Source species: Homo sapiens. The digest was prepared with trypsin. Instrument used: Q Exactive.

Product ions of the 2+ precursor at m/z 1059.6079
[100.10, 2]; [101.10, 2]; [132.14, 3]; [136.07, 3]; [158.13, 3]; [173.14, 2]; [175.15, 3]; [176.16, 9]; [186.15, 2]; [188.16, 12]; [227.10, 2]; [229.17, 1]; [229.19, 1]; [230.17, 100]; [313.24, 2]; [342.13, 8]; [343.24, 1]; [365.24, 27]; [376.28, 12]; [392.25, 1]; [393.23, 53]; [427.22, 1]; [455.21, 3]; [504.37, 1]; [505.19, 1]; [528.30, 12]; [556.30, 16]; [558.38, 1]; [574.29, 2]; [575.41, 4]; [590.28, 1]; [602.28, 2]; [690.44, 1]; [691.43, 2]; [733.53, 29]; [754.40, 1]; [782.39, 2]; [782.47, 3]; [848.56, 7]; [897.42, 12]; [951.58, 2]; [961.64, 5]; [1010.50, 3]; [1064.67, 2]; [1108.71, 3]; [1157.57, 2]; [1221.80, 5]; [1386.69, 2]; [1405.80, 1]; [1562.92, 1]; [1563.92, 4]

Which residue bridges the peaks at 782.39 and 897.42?
Difference 115.03, in line with aspartate (D) (residue mass 115.03).

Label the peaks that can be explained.
376.28 y1; 733.53 y2; 848.56 y3; 961.64 y4; 1108.71 y5; 1221.80 y6; 1562.92 y9; 393.23 b1; 556.30 b2; 782.39 b4; 897.42 b5; 1010.50 b6; 1157.57 b7; 365.24 a1; 528.30 a2; 754.40 a4; 227.10 internal PE; 342.13 internal PED; 455.21 internal PEDL; 505.19 internal YPED; 602.28 internal PEDLF; 230.17 cleaved tag

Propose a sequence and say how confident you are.
(+229.16)-YYPEDLFIDK(+229.16)K(+229.16) (confidence 99%)

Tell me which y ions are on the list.
y1, y2, y3, y4, y5, y6 and y9.

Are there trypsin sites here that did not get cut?
The count is 1, after K10.